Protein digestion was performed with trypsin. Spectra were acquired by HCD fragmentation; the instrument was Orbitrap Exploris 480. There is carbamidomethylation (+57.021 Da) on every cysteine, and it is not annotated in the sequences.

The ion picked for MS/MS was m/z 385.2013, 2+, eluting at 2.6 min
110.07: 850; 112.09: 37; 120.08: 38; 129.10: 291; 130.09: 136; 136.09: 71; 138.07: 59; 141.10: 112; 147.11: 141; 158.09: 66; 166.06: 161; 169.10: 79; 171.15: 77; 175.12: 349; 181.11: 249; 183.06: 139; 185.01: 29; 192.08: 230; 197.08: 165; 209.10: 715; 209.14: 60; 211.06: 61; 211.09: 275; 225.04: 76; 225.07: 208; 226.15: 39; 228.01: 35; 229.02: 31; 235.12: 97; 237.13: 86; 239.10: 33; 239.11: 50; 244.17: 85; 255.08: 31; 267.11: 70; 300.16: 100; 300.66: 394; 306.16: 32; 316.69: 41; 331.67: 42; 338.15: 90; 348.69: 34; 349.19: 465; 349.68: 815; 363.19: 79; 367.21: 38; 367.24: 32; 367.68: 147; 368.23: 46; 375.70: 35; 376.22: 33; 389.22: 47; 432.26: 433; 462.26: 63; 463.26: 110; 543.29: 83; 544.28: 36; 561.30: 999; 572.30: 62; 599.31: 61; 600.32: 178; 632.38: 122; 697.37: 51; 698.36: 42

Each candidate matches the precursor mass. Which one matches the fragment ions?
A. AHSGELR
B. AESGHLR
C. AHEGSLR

The answer is C, AHEGSLR.

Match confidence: highly likely, 90%
Explained peaks: y1+ = 175.12, y4+ = 432.26, y5+ = 561.30, y6+ = 698.36, y6++ = 349.68, b2+ = 209.10, b3+ = 338.15, y1-NH3+ = 158.09, y5-H2O+ = 543.29, y5-NH3+ = 544.28, a2+ = 181.11, internal-HE-CO = 239.11, internal-HE = 267.11, immonium H = 110.07, immonium R-NH3 = 112.09
Probable second peptide in the scan: APHVSEK, charge 2, m/z 384.21; its peaks: y1+ = 147.11, b2+ = 169.10, b3+ = 306.16, y3+ = 363.19, y4+ = 462.26, y5+ = 599.31